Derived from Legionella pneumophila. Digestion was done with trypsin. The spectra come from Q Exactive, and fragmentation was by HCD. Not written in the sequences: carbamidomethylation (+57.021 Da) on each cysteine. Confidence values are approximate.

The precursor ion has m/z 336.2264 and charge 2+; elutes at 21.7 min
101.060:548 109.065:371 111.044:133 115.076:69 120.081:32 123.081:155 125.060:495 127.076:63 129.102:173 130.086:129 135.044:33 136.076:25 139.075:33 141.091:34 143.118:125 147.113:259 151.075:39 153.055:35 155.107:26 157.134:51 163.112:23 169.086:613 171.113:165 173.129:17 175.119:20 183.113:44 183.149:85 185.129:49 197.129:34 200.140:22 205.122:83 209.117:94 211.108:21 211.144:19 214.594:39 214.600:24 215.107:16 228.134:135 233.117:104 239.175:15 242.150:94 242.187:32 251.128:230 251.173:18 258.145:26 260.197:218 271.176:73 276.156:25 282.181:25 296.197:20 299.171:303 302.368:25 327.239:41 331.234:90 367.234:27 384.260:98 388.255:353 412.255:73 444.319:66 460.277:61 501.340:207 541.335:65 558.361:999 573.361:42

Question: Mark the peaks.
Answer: y1 +K at 147.113, y2 +I at 260.197, y3 +A at 331.234, y4 +G at 388.255, y5 +I at 501.340, y5²⁺ at 251.173, y6 +G at 558.361, b2 +LG at 171.113, b5 +IGA at 412.255, y1-H2O at 129.102, y1-NH3 at 130.086, y2-H2O at 242.187, y6-NH3 at 541.335, a2 at 143.118, a5 at 384.260, int. GIG at 228.134, int. IGA at 242.150, int. GIGA at 299.171

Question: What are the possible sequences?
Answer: LGIGAIK (prob. 99%)

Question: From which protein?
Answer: GTP pyrophosphokinase (C3928_07335, A0A2S6EZH1), residues 193 to 199 (not unique: other genes encoding it, 1).

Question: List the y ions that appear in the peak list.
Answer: y1, y2, y3, y4, y5 and y6.

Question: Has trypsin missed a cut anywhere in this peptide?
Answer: No missed cleavages.